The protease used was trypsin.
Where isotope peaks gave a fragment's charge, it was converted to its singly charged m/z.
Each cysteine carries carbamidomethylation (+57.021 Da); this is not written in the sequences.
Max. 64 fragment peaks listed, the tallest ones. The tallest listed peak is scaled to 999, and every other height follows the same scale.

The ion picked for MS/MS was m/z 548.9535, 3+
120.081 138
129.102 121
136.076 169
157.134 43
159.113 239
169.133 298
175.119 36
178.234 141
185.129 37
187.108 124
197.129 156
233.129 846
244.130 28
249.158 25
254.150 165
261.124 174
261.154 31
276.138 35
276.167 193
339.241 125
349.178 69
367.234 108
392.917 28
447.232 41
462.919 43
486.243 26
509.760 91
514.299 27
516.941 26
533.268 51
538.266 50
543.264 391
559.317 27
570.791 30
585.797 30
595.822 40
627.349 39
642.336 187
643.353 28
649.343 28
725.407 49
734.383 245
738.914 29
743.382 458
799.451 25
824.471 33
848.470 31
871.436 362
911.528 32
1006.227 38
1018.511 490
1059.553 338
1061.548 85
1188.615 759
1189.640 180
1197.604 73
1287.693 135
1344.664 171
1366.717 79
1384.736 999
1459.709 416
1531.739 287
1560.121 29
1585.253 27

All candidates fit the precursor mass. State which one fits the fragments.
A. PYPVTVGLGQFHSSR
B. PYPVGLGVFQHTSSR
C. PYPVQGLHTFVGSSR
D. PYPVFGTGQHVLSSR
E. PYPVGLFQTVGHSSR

(E)

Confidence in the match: confident, 99%
Fragment matches: 175.119 y1+; 349.178 y3+; 486.243 y4+; 543.264 y5+; 642.336 y6+; 743.382 y7+; 871.436 y8+; 1018.511 y9+; 509.760 y9++; 1188.615 y11+; 1287.693 y12+; 1384.736 y13+; 261.124 b2+; 627.349 b6+; 585.797 y11-H2O++; 1366.717 y13-H2O+; 233.129 a2+; 169.133 internal PV-CO; 197.129 internal PV; 254.150 internal PVG; 367.234 internal PVGL; 120.081 F immonium; 136.076 Y immonium